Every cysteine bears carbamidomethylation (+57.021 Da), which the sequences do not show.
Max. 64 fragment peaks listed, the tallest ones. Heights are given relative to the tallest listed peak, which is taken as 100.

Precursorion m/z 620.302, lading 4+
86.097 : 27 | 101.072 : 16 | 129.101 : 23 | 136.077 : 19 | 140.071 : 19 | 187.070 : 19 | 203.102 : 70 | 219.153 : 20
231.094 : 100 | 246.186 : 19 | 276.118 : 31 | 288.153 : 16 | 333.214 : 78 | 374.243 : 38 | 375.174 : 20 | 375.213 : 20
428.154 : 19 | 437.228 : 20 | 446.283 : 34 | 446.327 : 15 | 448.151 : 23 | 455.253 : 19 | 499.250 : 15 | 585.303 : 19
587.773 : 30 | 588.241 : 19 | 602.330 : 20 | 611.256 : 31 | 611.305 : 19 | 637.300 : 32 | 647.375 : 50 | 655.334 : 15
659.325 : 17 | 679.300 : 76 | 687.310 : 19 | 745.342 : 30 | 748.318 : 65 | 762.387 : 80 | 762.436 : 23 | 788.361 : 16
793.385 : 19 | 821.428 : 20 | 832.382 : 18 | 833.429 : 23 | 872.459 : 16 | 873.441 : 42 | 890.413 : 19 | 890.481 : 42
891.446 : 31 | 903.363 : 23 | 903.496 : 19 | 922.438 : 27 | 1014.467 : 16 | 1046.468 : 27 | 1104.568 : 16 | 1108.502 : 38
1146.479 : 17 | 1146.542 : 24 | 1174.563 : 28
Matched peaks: 333.214 y3 +SVK, 647.375 y6 +NSI, 762.387 y7 +D, 1104.568 y10 +DVQ, 231.094 b2 +TE, 1046.468 b9, 1174.563 b10 +Q, 587.773 b10++, 637.300 b11++ +V, 745.342 b13++ +TD, 129.101 y1-H2O, 872.459 y8-H2O, 873.441 y8-NH3, 437.228 y8-NH3++, 1108.502 b20-NH3++, 203.102 a2, 1146.542 a10, 288.153 internal-SIS, 588.241 internal-PSQM[Oxidation]Q, 687.310 internal-PSQM[Oxidation]QV, 86.097 immonium L/I
Putative IDs:
- TEIDKPSQM[Oxidation]QVTDVQDNSISVK	high
Modified residues: oxidation on M9
Monoisotopic mass: 2477.1955 Da
Explained intensity: 46%
Bond coverage: 9 of 21
From protein: Fibronectin (FN1, P02751)
Residues the ladder does not order: T1-E2, I3-M9, V14-Q15, N17-I19, S20-K22

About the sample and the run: The sample material stems from Homo sapiens. Proteolysis: trypsin. Spectra were acquired on TripleTOF 5600.